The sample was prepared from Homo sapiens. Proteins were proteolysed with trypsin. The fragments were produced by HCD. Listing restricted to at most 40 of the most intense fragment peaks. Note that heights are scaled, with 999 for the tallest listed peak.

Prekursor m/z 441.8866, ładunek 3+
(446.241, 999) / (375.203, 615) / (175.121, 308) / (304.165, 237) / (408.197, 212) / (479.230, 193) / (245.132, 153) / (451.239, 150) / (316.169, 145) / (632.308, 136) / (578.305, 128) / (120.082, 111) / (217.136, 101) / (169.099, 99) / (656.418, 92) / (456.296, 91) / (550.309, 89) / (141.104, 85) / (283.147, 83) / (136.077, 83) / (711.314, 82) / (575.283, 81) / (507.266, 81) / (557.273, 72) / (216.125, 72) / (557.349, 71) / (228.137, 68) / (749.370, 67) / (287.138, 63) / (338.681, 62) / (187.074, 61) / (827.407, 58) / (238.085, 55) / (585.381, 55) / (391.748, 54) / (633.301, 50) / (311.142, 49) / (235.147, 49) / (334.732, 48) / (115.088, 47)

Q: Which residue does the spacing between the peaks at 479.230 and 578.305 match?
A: The gap amounts to 99.075; the matching residue is valine (V) at residue mass 99.068.

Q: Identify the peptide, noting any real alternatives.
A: APFYVNGEAAER (prob. 99%)

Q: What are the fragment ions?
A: 175.121 = y1; 304.165 = y2; 375.203 = y3; 446.241 = y4; 575.283 = y5; 632.308 = y6; 169.099 = b2; 316.169 = b3; 479.230 = b4; 578.305 = b5; 749.370 = b7; 287.138 = y2-NH3; 557.273 = y5-H2O; 827.407 = y8-H2O; 141.104 = a2; 451.239 = a4; 550.309 = a5; 187.074 = internal GE; 217.136 = internal PF-CO; 245.132 = internal PF; 283.147 = internal FY-CO; 311.142 = internal FY; 408.197 = internal PFY; 507.266 = internal PFYV; 120.082 = immonium F; 136.077 = immonium Y

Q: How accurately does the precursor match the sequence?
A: Against the calculated m/z of 441.8824, the error is +9.4 ppm.